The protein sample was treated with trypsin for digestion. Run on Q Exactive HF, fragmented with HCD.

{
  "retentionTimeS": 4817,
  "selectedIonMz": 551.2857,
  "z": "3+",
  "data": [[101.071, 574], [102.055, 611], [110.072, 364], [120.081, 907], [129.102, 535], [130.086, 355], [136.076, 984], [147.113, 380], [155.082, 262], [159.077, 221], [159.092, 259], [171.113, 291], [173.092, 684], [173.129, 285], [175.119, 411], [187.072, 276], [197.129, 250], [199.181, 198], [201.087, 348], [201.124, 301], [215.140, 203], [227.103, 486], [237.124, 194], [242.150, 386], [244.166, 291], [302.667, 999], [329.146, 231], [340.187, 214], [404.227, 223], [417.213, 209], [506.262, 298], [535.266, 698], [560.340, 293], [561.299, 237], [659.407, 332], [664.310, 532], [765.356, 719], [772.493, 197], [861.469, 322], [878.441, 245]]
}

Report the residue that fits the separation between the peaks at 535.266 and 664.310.
The gap comes to 129.044. The residue that fits is glutamate (E), residue mass 129.043.

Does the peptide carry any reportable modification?
The answer is no.

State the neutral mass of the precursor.
The expression (m/z − 1.00728) × 3 evaluates to 1650.835 Da.

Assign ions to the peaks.
175.119 [y1]; 404.227 [y3]; 535.266 [y4]; 664.310 [y5]; 765.356 [y6]; 878.441 [y7]; 171.113 [b2]; 340.187 [int. PEI]; 101.071 [Imm-Q]; 102.055 [Imm-E]; 136.076 [Imm-Y]

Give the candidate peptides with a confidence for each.
* LGITYPEITEMQTR [high]

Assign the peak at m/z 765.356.
m/z 765.356 is due to y6, that is, the last 6 residues (TEMQTR), charge 1+.

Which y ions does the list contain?
y1, y3, y4, y5, y6 and y7.